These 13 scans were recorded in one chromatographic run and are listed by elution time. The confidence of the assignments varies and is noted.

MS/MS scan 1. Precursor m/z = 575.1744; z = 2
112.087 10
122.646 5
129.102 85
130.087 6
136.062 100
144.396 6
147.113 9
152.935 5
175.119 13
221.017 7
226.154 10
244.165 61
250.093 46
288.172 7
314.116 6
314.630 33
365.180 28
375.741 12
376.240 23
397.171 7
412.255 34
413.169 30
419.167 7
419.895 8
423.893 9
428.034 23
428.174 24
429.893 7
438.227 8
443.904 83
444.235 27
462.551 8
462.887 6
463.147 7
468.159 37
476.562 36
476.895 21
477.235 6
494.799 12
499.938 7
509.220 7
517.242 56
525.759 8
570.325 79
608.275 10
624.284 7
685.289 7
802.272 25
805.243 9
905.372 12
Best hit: unassigned
Neutral mass: 1148.334 Da

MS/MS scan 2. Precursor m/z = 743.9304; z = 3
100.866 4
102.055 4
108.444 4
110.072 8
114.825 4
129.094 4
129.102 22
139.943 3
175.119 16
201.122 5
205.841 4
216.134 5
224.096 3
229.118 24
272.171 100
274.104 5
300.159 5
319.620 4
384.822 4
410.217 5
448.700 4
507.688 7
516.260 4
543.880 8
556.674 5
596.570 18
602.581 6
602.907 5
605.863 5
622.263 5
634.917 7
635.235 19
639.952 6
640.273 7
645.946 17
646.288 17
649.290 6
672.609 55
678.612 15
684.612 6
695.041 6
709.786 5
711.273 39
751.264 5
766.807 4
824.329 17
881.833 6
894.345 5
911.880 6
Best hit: unidentified
Neutral mass: 2228.769 Da

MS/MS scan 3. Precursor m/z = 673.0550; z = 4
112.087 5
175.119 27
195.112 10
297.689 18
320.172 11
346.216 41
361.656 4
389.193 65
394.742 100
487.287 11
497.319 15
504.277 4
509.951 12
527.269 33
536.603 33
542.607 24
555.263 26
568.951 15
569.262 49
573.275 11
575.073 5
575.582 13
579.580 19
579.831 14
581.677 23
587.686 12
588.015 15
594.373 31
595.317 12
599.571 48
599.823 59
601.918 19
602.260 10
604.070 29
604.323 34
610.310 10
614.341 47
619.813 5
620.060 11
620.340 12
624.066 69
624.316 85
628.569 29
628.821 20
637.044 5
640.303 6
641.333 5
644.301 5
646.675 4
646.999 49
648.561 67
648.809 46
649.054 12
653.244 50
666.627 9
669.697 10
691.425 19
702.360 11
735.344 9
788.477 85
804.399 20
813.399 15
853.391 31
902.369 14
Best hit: unassigned
Neutral mass: 2688.191 Da

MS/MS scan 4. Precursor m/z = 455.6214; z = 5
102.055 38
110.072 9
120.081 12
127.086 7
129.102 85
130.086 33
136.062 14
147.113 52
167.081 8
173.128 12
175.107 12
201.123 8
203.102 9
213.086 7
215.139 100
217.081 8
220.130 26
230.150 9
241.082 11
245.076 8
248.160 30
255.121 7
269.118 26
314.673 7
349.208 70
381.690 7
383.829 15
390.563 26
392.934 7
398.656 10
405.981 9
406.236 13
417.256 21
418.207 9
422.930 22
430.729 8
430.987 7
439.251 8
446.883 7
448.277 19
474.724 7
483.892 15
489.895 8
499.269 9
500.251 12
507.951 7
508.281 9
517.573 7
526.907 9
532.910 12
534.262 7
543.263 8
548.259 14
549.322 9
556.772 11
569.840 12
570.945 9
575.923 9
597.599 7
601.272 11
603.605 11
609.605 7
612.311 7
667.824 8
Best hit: no peptide assigned
Neutral mass: 2273.071 Da

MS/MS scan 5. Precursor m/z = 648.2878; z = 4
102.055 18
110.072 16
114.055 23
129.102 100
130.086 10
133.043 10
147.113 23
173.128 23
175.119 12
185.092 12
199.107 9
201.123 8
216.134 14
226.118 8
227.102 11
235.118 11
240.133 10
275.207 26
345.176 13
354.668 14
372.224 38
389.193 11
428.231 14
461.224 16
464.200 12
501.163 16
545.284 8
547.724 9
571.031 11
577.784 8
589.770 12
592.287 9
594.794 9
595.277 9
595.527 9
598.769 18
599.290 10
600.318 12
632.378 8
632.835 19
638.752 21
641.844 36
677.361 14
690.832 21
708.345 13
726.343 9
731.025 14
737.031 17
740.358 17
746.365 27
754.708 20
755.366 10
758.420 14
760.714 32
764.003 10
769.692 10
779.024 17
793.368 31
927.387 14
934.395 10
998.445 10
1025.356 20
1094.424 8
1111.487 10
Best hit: no peptide assigned
Neutral mass: 2589.122 Da

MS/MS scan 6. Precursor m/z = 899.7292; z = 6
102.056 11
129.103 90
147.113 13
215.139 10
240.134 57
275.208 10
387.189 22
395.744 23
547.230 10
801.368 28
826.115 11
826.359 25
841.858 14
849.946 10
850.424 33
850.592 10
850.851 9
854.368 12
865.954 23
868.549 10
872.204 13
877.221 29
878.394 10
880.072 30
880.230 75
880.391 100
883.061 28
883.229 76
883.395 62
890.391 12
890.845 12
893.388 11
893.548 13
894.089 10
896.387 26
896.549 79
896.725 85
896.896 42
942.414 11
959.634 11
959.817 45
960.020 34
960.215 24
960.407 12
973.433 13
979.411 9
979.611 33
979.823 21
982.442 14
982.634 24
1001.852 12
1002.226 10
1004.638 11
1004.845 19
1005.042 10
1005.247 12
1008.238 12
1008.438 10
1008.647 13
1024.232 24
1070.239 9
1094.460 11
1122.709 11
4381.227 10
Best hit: not identified
Neutral mass: 5392.332 Da

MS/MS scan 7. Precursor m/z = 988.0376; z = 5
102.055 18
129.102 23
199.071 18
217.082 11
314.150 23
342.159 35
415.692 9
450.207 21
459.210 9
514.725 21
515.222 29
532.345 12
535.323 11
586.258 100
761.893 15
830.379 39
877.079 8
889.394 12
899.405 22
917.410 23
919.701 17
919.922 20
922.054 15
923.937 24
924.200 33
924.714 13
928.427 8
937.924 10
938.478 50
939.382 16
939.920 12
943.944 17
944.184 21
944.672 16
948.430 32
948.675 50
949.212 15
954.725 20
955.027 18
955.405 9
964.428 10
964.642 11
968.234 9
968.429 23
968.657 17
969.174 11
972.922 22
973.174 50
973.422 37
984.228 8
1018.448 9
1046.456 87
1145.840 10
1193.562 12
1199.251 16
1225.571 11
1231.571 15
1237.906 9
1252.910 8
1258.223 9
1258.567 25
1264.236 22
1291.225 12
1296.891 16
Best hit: unknown
Neutral mass: 4935.152 Da

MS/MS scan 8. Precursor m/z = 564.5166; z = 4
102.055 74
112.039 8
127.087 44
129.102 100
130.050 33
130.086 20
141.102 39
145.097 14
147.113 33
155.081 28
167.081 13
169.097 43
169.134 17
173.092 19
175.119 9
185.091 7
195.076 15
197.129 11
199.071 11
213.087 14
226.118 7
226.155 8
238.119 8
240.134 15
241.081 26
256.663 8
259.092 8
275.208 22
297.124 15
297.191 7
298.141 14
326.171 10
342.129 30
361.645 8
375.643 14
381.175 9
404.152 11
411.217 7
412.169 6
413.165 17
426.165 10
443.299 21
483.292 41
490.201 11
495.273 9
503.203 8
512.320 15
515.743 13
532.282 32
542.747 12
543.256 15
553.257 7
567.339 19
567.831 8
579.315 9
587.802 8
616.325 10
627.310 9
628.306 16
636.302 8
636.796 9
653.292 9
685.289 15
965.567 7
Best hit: EETTSHLRSC(+57.02)EY(+79.97)KGRPPK
Est. probability: 30%
Other candidates: EETTS(+79.97)HLRSC(+57.02)EYKGRPPK (prob. 10%); EET(+79.97)TSHLRSC(+57.02)EYKGRPPK (prob. 5%); EETTSHLRS(+79.97)C(+57.02)EYKGRPPK (prob. 5%)
Too few site-determining ions to place the modification firmly.
Neutral mass: 2254.037 Da
Explained peaks for the leading candidate: 147.11 y1+; 259.09 b2+; 685.29 b6+; 129.10 y1-H2O+; 130.09 y1-NH3+; 226.16 y2-H2O+; 241.08 b2-H2O+; 342.13 b3-H2O+; 102.06 a1+

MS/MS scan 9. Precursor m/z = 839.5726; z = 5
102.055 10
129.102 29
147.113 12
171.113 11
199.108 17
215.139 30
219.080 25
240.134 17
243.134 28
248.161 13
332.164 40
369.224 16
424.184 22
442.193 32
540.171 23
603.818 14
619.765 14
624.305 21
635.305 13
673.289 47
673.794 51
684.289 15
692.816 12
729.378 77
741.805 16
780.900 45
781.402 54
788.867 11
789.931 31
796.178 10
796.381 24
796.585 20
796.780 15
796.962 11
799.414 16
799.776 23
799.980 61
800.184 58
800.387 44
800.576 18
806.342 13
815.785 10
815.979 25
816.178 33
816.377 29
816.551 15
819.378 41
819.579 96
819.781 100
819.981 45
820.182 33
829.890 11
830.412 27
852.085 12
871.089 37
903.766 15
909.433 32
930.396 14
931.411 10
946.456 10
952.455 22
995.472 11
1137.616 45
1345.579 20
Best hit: no reliable match
Neutral mass: 4192.827 Da

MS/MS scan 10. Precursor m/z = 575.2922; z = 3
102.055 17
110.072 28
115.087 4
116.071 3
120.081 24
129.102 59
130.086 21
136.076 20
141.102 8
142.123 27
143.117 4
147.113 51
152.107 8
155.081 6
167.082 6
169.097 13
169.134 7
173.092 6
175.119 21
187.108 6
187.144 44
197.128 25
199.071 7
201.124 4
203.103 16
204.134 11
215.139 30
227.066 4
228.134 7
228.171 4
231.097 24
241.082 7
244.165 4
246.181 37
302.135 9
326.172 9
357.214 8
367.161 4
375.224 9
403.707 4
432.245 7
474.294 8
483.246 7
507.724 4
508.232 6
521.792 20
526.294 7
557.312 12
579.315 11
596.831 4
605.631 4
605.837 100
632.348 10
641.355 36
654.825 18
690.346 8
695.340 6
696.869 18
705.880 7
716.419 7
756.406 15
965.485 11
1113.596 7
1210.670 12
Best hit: no confident match
Neutral mass: 1722.855 Da

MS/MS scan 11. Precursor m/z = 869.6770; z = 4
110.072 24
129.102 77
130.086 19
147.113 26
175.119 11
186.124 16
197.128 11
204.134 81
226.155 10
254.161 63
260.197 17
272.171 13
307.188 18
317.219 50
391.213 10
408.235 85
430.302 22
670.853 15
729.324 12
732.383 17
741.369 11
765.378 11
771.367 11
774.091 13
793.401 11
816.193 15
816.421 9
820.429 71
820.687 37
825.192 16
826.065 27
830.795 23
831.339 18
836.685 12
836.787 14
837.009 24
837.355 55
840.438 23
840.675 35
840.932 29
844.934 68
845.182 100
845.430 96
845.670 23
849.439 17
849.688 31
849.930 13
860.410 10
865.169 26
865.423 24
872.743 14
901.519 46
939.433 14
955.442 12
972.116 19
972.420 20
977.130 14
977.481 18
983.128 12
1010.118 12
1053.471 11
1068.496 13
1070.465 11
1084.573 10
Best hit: not identified
Neutral mass: 3474.679 Da

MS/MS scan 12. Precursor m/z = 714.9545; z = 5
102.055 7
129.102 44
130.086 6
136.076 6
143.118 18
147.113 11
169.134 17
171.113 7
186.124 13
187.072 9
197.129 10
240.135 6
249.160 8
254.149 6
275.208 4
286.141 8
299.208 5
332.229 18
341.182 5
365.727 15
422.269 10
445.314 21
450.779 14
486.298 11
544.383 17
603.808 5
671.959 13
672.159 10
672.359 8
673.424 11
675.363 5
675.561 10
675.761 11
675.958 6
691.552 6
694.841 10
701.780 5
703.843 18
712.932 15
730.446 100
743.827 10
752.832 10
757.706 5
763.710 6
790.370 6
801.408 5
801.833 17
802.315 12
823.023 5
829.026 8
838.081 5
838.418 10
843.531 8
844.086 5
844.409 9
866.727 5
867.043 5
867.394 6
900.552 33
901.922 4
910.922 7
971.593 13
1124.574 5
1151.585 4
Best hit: no reliable match
Neutral mass: 3569.736 Da

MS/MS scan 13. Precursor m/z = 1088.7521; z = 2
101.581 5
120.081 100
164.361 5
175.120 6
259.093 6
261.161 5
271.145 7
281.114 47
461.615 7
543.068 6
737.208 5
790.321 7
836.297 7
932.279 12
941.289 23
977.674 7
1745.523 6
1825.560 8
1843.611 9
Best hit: no reliable match
Neutral mass: 2175.490 Da

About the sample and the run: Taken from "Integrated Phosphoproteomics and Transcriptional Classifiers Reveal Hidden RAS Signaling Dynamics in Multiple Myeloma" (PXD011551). organism=Homo sapiens. Experimental condition: health: multiple myeloma; strain: MM.1S; extract: phosphopeptide enrichment (Fe3+-IMAC). The proteins were cleaved with trypsin. Instrument: Q Exactive Plus; fragmentation: HCD.